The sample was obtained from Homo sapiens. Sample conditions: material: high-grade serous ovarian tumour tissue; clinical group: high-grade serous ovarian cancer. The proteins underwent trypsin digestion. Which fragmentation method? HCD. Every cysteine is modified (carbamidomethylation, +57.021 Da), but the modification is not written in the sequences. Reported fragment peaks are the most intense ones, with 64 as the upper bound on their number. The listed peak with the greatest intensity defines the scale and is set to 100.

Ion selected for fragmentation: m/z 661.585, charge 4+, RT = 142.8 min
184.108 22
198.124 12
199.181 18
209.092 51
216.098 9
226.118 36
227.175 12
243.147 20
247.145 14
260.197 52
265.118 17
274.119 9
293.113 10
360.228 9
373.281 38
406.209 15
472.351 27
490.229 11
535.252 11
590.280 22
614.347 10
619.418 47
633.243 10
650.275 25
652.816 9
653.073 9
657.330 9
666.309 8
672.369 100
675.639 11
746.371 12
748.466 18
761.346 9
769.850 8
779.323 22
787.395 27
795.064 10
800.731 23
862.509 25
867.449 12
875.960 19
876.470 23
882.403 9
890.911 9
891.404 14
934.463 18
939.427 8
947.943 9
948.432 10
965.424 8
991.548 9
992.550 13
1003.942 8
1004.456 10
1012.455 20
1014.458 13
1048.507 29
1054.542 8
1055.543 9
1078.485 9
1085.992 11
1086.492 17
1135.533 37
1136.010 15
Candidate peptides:
  NKYEDEINKRTEMENEFVLIK via the M+1 peak, very likely
Modifications: none
Elemental formula: C115H184N30O39S
Intensity explained: 57%
Backbone bonds with an ion: 13 of 20
Source protein: Keratin, type II cytoskeletal 8 (KRT8, P05787)
Residues: 177-197
Species: Homo sapiens
Measured neutral mass: 2642.311 Da (M+1 peak)
Order not fixed by the main ion series: N1-K2, N8-M13, I20-K21
Interpreted peaks:
- 260.20: y2
- 619.42: y5
- 373.28: y3
- 1135.53: b18^2
- 226.12: b2-17
- 472.35: y4
- 650.28: b5
- 862.51: y7
- 800.73: y19^3
- 779.32: b6
- 1012.46: b16^2
- 243.15: b2
- 875.96: y14^2
- 748.47: y6
- 199.18: internal-LI-28
- 1086.49: b17^2 iso1
- 265.12: internal-YE-28
- 406.21: b3
- 247.15: internal-FV
- 992.55: y8 iso1
- 746.37: y18^3
- 227.18: internal-LI
- 867.45: y14-17^2
- 535.25: b4
- 1085.99: b17^2
- 490.23: internal-NEFV
- 293.11: internal-YE
- 991.55: y8
- 890.91: b14^2
- 947.94: b15^2
- 360.23: internal-FVL
- 882.40: b14-17^2
- 1054.54: y17^2
- 939.43: b15-17^2
- 1003.94: b16-17^2